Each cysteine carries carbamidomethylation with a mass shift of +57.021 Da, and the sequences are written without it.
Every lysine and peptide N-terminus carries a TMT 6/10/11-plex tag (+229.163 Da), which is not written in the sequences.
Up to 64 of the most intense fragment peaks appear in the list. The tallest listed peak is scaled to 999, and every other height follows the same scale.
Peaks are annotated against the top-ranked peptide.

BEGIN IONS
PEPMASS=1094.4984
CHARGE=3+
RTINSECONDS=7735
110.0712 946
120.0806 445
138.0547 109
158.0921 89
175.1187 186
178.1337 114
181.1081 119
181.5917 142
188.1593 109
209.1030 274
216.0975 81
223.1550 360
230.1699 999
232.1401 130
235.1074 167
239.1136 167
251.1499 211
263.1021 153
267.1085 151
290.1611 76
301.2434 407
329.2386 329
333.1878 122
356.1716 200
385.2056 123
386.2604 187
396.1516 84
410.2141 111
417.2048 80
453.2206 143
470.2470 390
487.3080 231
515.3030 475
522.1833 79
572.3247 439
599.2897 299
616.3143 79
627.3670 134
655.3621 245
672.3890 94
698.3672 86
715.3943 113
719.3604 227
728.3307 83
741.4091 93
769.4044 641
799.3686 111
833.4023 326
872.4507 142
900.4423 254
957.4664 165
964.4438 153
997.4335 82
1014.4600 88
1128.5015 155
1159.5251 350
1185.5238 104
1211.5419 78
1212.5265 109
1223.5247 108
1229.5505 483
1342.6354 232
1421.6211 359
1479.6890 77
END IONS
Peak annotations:
immonium H 110.07
immonium F 120.08
y1-NH3 158.09
y1 175.12
int(AH-CO) 181.11
int(AH) 209.10
int(TN) 216.10
int(HI-CO) 223.16
tag ion 230.17
y2 232.14
int(DF-CO) 235.11
int(HT) 239.11
int(HI) 251.15
int(DF) 263.10
int(EH) 267.11
a1 301.24
b1 329.24
y3 333.19
int(FAH) 356.17
b2 386.26
int(EEH) 396.15
y4-NH3 453.22
y4 470.25
a3 487.31
b3 515.30
b4 572.32
y5 599.29
b5-CH4SO 655.36
b5 719.36
y6 728.33
b6-CH4SO 769.40
y7 799.37
b6 833.40
b7-CH4SO 900.44
b8-CH4SO 957.47
b7 964.44
y9-NH3 997.43
y9 1014.46
y10 1128.50
y21 2+ 1159.53
y11-H2O 1211.54
y11-NH3 1212.53
b10 1223.52
y11 1229.55
y12 1342.64
b12-CH4SO 1421.62
y13 1479.69
Rank 1: VGEGM[Oxidation]NMGSDFDVFAHITNNTAEEHTGR, 99%
Calculated mass: 3280.4716 Da; Precursor error: +0.5 ppm; Bond coverage: 20 of 27; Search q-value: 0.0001; Source protein: Protein-glutamine gamma-glutamyltransferase 2 (TGM2, A0A0B8RZZ6); Residues: 479-506; Species: Sus scrofa; Order not shown by the fragments: G8-D10, F11-A15, N20-T21

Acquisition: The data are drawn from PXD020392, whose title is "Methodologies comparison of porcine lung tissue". The sample analysed here came from Sus scrofa domesticus. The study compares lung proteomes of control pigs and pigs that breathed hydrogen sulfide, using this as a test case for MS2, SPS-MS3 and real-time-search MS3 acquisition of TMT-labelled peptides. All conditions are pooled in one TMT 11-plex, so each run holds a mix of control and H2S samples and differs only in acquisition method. Sample conditions: material: lung tissue; tmt mix: control and hydrogen sulfide inhalation lung samples; fraction: fraction 4. Cleavage enzyme: trypsin. Acquired on Orbitrap Fusion Lumos with HCD.